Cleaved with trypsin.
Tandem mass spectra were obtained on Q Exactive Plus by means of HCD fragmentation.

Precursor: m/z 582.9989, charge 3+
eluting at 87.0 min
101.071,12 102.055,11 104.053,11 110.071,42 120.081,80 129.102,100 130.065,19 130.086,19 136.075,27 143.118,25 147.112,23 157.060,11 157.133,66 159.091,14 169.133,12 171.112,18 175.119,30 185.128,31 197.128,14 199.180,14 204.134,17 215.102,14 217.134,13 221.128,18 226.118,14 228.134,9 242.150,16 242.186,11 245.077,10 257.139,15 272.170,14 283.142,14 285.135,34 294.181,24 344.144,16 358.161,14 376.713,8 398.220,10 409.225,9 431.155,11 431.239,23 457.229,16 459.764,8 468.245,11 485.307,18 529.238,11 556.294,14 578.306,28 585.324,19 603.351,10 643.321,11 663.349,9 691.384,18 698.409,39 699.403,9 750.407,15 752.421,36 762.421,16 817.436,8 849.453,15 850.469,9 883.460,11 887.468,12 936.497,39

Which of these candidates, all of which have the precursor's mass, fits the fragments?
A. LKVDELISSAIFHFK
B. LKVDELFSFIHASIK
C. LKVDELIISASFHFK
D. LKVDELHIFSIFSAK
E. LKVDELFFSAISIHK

A, i.e. LKVDELISSAIFHFK. The b and y ions that match come to 12 for A, 5 for B, 9 for C, 5 for D and 5 for E.

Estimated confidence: secure, 99%
Labelled peaks: 102.055: imm(E), 110.071: imm(H), 120.081: imm(F), 129.102: y1-H2O, 130.086: y1-NH3, 147.112: y1, 242.186: b2, 294.181: y2, 344.144: int. VDE, 358.161: int. DEL, 398.220: int. IFH, 431.239: y3, 457.229: int. VDEL, 578.306: y4, 585.324: b5, 691.384: y5, 698.409: b6, 762.421: y6, 817.436: y14 2+, 849.453: y7, 936.497: y8